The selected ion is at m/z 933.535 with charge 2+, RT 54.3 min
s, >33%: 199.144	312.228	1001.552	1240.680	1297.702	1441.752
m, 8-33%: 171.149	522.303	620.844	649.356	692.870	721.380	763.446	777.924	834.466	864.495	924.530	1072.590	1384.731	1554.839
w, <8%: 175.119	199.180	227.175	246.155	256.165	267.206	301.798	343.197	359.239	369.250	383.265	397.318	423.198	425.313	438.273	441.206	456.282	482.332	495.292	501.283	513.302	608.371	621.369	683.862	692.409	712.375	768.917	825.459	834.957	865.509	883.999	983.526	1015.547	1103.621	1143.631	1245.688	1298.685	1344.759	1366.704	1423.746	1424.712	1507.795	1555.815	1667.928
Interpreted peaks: 175.119 y1 +R, 246.155 y2 +A, 359.239 y3 +L, 522.303 y4 +Y, 621.369 y5 +V, 692.409 y6 +A, 763.446 y7 +A, 864.495 y8 +T, 1001.552 y9 +H, 501.283 y9++, 1072.590 y10 +A, 1143.631 y11 +A, 1240.680 y12 +P, 620.844 y12++, 1297.702 y13 +G, 649.356 y13++, 1384.731 y14 +S, 692.870 y14++, 1441.752 y15 +G, 721.380 y15++, 1554.839 y16 +I, 777.924 y16++, 1667.928 y17 +I, 834.466 y17++, 883.999 y18++ +V, 199.144 b2 +VV, 312.228 b3 +I, 425.313 b4 +I, 482.332 b5 +G, 865.509 b10, 1103.621 b12 +HT, 1245.688 b14 +AA, 1344.759 b15 +V, 683.862 y14-H2O++, 1423.746 y15-H2O, 712.375 y15-H2O++, 768.917 y16-H2O++, 825.459 y17-H2O++, 608.371 b7-H2O, 171.149 a2, 397.318 a4, 924.530 precursor-H2O++, 199.180 II-CO internal, 227.175 II internal, 343.197 TAAV internal, 383.265 VIIG internal
Suggested sequence: VVIIGSGPAAHTAAVYLAR
Estimated probability: 99%
Elemental formula: C85H140N24O23
Calculated monoisotopic mass: 1865.0523 Da
Matched intensity: 93%
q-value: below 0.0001
Protein: Thioredoxin reductase (SMACR_01623, A0A8S9A557)
Protein's organism: Sordaria macrospora
Measured neutral mass: 1865.055 Da
Residues the ladder does not order: none

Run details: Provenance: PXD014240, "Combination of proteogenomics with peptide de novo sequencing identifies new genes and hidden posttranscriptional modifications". The sample comes from Sordaria macrospora. Conditions of this sample: strain: R19027 (wild type); genotype: wild type; genome: PRJNA391581; material: mycelium; time: 7 days; medium: BMM liquid medium; method: trypsin digestion, pH 8. The peptides result from digestion with trypsin.